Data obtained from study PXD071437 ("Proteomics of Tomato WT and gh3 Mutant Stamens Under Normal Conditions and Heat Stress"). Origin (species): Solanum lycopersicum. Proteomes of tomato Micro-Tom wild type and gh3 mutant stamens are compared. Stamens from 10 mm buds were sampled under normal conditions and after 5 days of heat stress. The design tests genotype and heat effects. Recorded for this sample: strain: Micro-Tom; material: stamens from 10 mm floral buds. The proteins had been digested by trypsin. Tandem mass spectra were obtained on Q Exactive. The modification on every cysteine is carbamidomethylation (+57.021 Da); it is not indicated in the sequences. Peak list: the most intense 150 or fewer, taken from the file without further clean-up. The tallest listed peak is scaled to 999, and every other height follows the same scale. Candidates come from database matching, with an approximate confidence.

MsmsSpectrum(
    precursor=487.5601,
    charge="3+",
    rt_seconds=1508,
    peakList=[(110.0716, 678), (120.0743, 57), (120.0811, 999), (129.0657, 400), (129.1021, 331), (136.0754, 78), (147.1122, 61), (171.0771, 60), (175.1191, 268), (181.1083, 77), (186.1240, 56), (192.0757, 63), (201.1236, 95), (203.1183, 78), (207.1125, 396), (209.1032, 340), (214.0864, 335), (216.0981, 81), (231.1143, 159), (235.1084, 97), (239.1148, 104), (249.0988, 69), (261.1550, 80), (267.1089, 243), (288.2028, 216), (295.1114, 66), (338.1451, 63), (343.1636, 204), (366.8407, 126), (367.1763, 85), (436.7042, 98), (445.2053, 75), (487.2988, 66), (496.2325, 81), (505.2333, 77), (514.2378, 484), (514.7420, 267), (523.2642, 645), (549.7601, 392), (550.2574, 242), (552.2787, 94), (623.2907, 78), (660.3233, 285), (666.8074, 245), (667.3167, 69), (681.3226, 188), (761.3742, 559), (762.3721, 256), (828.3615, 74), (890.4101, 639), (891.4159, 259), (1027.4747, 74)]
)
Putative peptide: GASFAHETHGQYR
Estimated confidence: 99%
Modifications: none
Error: -0.5 ppm
Intensity explained: 76%
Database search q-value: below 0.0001
Protein: NADP-dependent oxidoreductase domain-containing protein (LOC101256514, A0A3Q7I069)
Neutral mass: 1459.658 Da
Residues whose order the peaks leave open: G1-A2, G10-Y12
Peak labels: 110.0716 -> Imm-H; 120.0811 -> Imm-F; 129.0657 -> b2; 136.0754 -> Imm-Y; 175.1191 -> y1; 181.1083 -> internal AH-CO; 207.1125 -> internal SF-CO; 209.1032 -> internal AH; 216.0981 -> b3; 235.1084 -> internal SF; 239.1148 -> internal TH; 249.0988 -> internal HE-H2O; 267.1089 -> internal HE; 338.1451 -> internal AHE; 436.7042 -> y7-H2O 2+; 505.2333 -> y8-H2O 2+; 514.2378 -> y8 2+; 514.7420 -> y8 2+ M+1; 523.2642 -> y4; 549.7601 -> y9 2+; 550.2574 -> y9 2+ M+1; 623.2907 -> y10 2+; 660.3233 -> y5; 666.8074 -> y11 2+; 761.3742 -> y6; 762.3721 -> y6 M+1; 890.4101 -> y7; 891.4159 -> y7 M+1; 1027.4747 -> y8